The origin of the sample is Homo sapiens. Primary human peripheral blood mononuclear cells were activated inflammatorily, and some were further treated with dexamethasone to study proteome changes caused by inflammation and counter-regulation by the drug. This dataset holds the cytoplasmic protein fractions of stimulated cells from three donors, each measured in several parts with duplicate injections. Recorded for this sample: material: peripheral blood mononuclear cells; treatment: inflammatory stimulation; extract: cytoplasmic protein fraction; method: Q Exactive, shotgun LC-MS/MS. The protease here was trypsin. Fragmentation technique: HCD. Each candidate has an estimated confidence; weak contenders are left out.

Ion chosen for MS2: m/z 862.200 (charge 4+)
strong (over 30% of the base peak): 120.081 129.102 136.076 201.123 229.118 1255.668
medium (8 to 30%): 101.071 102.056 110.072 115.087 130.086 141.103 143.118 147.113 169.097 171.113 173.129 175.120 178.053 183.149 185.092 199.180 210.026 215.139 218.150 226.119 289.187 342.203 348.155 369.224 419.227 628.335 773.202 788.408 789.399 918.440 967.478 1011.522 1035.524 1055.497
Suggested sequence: VEIIANDQGNRITPSYVAFTPEGERLIGDAAK as its M+1 isotope (possible)
Precursor neutral mass: 3444.771 Da (M+1 peak)
Fragment assignments:
y1 147.113
y2 218.150
y3 289.187
y12 1255.668
y12²⁺ 628.335
y12³⁺ 419.227
b2 229.118
b3 342.203
y1-H2O 129.102
y1-NH3 130.086
a2 201.123
internal VA-CO 143.118
internal VA 171.113
internal PS 185.092
internal IT 215.139
internal PSY 348.155
Q immonium 101.071
E immonium 102.056
F immonium 120.081
Y immonium 136.076